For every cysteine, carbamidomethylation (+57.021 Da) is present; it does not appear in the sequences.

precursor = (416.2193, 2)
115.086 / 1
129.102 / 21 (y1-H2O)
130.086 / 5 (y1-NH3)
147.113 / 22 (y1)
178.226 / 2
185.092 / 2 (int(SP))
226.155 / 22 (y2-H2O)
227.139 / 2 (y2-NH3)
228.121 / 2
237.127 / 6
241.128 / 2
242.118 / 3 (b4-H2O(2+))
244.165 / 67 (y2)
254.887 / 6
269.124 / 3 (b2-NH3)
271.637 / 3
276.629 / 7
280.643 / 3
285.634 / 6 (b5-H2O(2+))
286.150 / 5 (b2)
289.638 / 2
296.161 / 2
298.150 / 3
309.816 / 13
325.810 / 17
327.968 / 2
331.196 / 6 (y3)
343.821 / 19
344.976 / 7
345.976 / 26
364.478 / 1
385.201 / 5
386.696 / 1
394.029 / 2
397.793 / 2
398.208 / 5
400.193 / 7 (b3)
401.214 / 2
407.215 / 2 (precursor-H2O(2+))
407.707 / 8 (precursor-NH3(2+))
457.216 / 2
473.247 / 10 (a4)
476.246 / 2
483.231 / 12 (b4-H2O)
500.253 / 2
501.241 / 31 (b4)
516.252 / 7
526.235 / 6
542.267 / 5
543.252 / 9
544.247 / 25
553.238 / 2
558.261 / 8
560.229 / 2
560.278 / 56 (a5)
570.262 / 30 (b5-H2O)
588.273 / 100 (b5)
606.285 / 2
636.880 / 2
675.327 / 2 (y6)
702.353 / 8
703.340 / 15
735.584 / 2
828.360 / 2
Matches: {"RENTSPK": "confident, 99%"}
Elemental formula: C33H58N12O13 | Calculated monoisotopic mass: 830.4246 Da | Precursor error: -0.7 ppm | Matched intensity: 64% | Backbone bonds with an ion: 6 of 6 | Protein: Receptor tyrosine-protein kinase erbB-2 (ERBB2, P04626) | Taxon: Homo sapiens | Neutral mass: 830.424 Da | Peptide ends: one end was not made by the enzyme | Residues whose order the peaks leave open: none

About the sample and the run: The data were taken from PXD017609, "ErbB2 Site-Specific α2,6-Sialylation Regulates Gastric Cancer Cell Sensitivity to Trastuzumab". The sample comes from Homo sapiens. Recorded for this sample: material: ErbB2 immunoprecipitate, gel band. Protein digestion was performed with trypsin. Fragment spectra were generated by HCD and measured on Orbitrap Fusion.